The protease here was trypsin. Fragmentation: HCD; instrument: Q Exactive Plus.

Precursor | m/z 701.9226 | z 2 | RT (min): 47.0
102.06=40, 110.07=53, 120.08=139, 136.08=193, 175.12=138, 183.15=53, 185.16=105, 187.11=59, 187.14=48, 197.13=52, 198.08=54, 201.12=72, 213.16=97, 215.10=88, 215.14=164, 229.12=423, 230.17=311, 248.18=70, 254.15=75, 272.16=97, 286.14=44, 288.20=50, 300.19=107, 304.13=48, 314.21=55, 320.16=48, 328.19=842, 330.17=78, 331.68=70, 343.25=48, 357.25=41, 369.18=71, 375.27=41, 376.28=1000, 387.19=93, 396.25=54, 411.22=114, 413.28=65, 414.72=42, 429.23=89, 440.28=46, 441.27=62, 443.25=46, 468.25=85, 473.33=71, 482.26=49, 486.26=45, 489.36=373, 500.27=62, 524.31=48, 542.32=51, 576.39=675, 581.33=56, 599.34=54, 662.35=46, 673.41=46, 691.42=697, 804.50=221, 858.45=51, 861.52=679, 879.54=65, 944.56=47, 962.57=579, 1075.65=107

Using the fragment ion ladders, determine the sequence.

The 2+ precursor at m/z 701.9226 corresponds to a neutral mass of 1401.831 Da.

Starting from water plus a proton (19.018), the y series reads from the C-terminus:
y1 376.28: +357.26 = K(+229.16)
y2 489.36: +113.08 = L/I
y3 576.39: +87.03 = S
y4 691.42: +115.03 = D
y5 804.50: +113.08 = L/I
y6 861.52: +57.02 = G
y7 962.57: +101.05 = T
y8 1075.65: +113.08 = L/I
Subtracting the last y ion from MH+: 327.19 = a gap, not read here

Stepping through the b ions from the N-terminus, beginning from a proton (1.007):
b2 229.12: +228.11 = tentatively D + L/I, or E + V, or M + P, order unknown
b3 328.19: +99.07 = V
b4 441.27: +113.08 = L/I
b5 542.32: +101.05 = T
b6 599.34: +57.02 = G

From these steps alone: (228.11 Da)VLTGLDSLK[TMT6plex]. Any L could be I.

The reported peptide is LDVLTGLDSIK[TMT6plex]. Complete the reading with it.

LD accounts for the 228.11 gap (calc. 228.111).
Calculated mass 1401.828 Da; observed 1401.831 Da.

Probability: 99%
Ions assigned: y1 +K[TMT6plex] (376.28); y2 +I (489.36); y3 +S (576.39); y4 +D (691.42); y5 +L (804.50); y6 +G (861.52); y7 +T (962.57); y8 +L (1075.65); b2 +LD (229.12); b3 +V (328.19); b4 +L (441.27); b5 +T (542.32); b6 +G (599.34); y4-H2O (673.41); y7-H2O (944.56); b5-H2O (524.31); b6-H2O (581.33); a2 (201.12); a3 (300.19); a4 (413.28); VL-CO internal (185.16); DV-CO internal (187.11); LT-CO internal (187.14); LT-H2O internal (197.13); VL internal (213.16); DV internal (215.10); LT internal (215.14); LTG-H2O internal (254.15); LTG internal (272.16); GLD internal (286.14); VLT internal (314.21); TGLD internal (387.19); DVLT internal (429.23); intact tag (230.17)